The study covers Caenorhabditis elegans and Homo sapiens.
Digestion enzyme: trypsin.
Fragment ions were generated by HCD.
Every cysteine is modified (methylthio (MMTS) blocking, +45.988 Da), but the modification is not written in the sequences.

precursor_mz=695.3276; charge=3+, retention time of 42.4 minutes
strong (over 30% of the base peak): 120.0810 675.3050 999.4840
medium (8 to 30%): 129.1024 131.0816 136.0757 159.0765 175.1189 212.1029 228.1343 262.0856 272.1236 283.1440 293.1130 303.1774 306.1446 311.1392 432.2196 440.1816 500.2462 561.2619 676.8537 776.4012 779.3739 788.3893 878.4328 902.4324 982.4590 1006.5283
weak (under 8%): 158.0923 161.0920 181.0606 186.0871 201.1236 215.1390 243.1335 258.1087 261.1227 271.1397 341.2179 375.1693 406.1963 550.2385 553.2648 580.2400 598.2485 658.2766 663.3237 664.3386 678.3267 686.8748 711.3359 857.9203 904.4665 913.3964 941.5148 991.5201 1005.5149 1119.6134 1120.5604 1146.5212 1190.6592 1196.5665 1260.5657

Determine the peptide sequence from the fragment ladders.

Precursor: m/z 695.3276; charge: 3+; neutral mass: 2082.961 Da.

The y ladder begins at 19.018 (water plus a proton) and is read from the C-terminus:
y1 175.1189: +156.1011 = R
y2 303.1774: +128.0585 = Q
y3 432.2196: +129.0422 = E
y4 561.2619: +129.0423 = E
y5 675.3050: +114.0431 = N
y6 788.3893: +113.0843 = L/I
y7 902.4324: +114.0431 = N
y8 999.4840: +97.0516 = P
y9 1146.5212: +147.0372 = M(+15.99)
y10 1260.5657: +114.0445 = N
Intact peptide (MH+) less the final y ion: 823.40 = unidentified residues

b series read N-terminus first; origin at a proton (1.007):
b2 159.0765: +158.0692 = tentatively A + S, or G + T, order unknown
b3 306.1446: +147.0681 = F
b5 598.2485: +292.1039 = tentatively E + Y, order unknown
b6 711.3359: +113.0874 = L/I

The complement of y 1260.5657 lies 113.07 from b 711.3359: L/I

Combined: <gap 158.0692>F<gap 292.1039>LLNM[Oxidation]PNLNEEQR. These steps give only the mass of each gap. Mass does not tell L from I, so L stands for either.

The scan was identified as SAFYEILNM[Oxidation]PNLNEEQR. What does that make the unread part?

158.0692 = SA (calculated 158.069)
292.1039 = YE (calculated 292.106)
Peptide mass: 2082.968 Da (calculated).

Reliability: almost certain
Ion assignments: 120.0810 (imm(F)); 131.0816 (a2); 136.0757 (imm(Y)); 158.0923 (y1-NH3); 159.0765 (b2); 175.1189 (y1); 212.1029 (PN internal); 215.1390 (EI-CO internal); 228.1343 (LN internal); 243.1335 (EI internal); 258.1087 (EQ internal); 262.0856 (NM[Oxidation] internal); 283.1440 (FY-CO internal); 293.1130 (YE internal); 303.1774 (y2); 306.1446 (b3); 311.1392 (FY internal); 341.2179 (ILN internal); 375.1693 (LNM[Oxidation] internal); 406.1963 (YEI internal); 432.2196 (y3); 440.1816 (FYE internal); 500.2462 (y8 2+); 553.2648 (FYEI internal); 561.2619 (y4); 580.2400 (b5-H2O); 598.2485 (b5); 658.2766 (y5-NH3); 675.3050 (y5); 678.3267 (y11-H2O 2+); 711.3359 (b6); 788.3893 (y6); 902.4324 (y7); 982.4590 (y8-NH3); 999.4840 (y8); 1146.5212 (y9); 1196.5665 (y10-CH4SO); 1260.5657 (y10)